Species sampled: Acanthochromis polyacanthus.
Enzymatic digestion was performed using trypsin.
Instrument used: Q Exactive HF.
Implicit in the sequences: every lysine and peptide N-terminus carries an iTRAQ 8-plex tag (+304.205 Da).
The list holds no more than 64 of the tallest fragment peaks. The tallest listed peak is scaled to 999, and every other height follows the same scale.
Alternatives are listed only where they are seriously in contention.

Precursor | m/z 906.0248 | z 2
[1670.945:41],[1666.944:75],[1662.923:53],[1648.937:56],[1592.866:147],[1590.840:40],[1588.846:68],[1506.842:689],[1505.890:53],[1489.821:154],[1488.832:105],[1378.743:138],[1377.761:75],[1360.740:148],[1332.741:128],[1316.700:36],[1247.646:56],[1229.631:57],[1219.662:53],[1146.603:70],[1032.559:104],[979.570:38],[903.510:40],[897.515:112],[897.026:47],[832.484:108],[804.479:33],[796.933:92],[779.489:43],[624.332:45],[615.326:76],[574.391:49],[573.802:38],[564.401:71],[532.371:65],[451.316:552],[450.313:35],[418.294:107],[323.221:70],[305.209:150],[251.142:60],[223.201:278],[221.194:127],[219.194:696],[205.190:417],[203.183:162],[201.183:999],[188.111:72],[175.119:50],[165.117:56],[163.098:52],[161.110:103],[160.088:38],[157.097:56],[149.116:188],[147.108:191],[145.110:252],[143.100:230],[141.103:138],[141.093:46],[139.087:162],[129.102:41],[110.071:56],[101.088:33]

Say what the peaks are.
451.316 = y1 +K | 564.401 = y2 +L | 779.489 = y4 +NT | 979.570 = y6 +AE | 418.294 = b1 +L | 574.391 = b2 +R | 832.484 = b4 +EE | 903.510 = b5 +A | 1032.559 = b6 +E | 1146.603 = b7 +N | 573.802 = b7++ | 1247.646 = b8 +T | 624.332 = b8++ | 1360.740 = b9 +L | 1229.631 = b8-H2O | 615.326 = b8-H2O++ | 1332.741 = a9 | 897.026 = prec-H2O++ | 897.515 = prec-NH3++ | 305.209 = cleaved tag

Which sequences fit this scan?
LREEAENTLK, probability 99%

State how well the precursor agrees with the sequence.
theoretical_mz=906.0278; error=-3.3 ppm.

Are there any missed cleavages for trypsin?
Yes, 1; the enzyme did not cut after R2.

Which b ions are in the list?
b1, b2, b4, b5, b6, b7, b8 and b9.

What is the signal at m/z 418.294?
Ion: b1. m/z: 418.294. Corresponds to the first residue (L), charge 1+.